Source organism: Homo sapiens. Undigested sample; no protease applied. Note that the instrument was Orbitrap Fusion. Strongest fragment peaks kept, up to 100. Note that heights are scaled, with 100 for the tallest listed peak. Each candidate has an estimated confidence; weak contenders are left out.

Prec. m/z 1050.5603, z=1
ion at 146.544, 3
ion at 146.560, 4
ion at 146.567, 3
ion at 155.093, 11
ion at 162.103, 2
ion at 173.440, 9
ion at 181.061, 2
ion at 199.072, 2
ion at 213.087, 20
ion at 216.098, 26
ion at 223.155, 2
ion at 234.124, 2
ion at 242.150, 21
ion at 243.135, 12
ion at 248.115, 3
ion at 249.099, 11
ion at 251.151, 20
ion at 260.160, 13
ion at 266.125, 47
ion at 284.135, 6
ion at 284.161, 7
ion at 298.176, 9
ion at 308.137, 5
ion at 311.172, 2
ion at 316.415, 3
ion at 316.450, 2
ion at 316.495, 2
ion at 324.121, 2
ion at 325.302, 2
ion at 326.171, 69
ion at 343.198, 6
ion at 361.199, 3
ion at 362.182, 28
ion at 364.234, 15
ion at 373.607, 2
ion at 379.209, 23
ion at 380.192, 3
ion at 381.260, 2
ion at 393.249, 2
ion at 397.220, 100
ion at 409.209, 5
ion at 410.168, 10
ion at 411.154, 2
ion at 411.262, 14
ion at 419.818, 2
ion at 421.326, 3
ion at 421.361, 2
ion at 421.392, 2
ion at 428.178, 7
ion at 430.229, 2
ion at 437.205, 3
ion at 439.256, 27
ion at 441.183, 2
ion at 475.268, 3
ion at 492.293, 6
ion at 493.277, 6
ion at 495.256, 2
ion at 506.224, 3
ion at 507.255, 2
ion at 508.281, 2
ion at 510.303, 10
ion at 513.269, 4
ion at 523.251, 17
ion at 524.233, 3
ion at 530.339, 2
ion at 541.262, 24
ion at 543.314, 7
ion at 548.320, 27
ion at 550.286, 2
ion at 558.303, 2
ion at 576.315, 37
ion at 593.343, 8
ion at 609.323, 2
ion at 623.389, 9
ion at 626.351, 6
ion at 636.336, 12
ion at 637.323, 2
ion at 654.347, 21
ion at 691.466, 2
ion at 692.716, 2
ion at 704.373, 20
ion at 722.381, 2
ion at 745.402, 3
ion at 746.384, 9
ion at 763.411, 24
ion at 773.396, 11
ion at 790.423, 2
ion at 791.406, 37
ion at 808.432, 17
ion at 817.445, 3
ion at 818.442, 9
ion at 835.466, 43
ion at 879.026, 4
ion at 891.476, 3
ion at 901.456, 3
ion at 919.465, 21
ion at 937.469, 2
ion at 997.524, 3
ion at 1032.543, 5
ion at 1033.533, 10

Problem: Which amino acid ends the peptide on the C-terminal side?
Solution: Leucine or isoleucine, i.e. L/I.

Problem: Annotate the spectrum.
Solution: y(2) at 260.16 | y(3) at 397.22 | y(4) at 510.30 | y(5) at 623.39 | y(7) at 835.47 | b(2) at 216.10 | b(4) at 428.18 | b(5) at 541.26 | b(6) at 654.35 | b(7) at 791.41 | b(8) at 919.47 | y(2)-H2O at 242.15 | y(3)-H2O at 379.21 | y(4)-H2O at 492.29 | y(4)-NH3 at 493.28 | y(7)-NH3 at 818.44 | b(4)-H2O at 410.17 | b(4)-NH3 at 411.15 | b(5)-H2O at 523.25 | b(5)-NH3 at 524.23 | b(6)-H2O at 636.34 | b(6)-NH3 at 637.32 | b(7)-H2O at 773.40 | b(8)-H2O at 901.46 | a(5) at 513.27 | a(6) at 626.35 | a(7) at 763.41 | precursor-H2O at 1032.54 | precursor-NH3 at 1033.53 | int(PDL) at 326.17 | int(LLH) at 364.23 | int(PDLL) at 439.26 | int(PDLLH) at 576.32 | int(PDLLHQ) at 704.37

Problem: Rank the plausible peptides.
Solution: SQPDLLHQL [firm]

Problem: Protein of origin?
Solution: Lysine-specific demethylase 5A (KDM5A, P29375), residues 528 to 536 (other genes whose proteins hold it: 3).